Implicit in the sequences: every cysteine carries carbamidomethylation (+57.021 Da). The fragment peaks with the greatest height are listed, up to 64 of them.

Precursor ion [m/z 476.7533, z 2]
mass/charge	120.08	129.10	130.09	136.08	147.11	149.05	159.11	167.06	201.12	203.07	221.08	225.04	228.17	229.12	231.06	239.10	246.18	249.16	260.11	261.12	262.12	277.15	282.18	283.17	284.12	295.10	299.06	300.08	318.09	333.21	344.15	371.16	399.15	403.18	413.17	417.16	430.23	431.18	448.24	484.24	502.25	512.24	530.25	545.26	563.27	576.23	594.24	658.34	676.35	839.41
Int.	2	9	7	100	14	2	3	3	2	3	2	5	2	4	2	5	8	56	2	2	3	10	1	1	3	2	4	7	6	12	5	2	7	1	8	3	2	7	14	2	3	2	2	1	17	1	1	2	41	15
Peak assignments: {"y1-H2O": 129.10, "y1-NH3": 130.09, "Imm-Y": 136.08, "y1": 147.11, "int ID-CO": 201.12, "int DS": 203.07, "y2-H2O": 228.17, "int ID": 229.12, "int DD": 231.06, "y2": 246.18, "a2": 249.16, "b2": 277.15, "int DDS-H2O": 300.08, "int DDS": 318.09, "y3": 333.21, "int IDD": 344.15, "int DDSV": 417.16, "y4-H2O": 430.23, "int IDDS": 431.18, "y4": 448.24, "y5-H2O": 545.26, "y5": 563.27, "y6-H2O": 658.34, "y6": 676.35, "y7": 839.41}
Best hit: LYIDDSVK
Chance of being right: 0.99
Monoisotopic mass: 951.4913 Da
Matched intensity: 84%
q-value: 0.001
Order not shown by the fragments: none

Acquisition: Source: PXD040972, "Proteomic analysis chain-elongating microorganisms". Conditions of this sample: organism: Clostridium kluyveri-dominated enrichment culture; material: cell pellet; medium: mineral medium. The protein sample was treated with trypsin for digestion. Fragmentation was carried out by HCD, with Q Exactive as the instrument.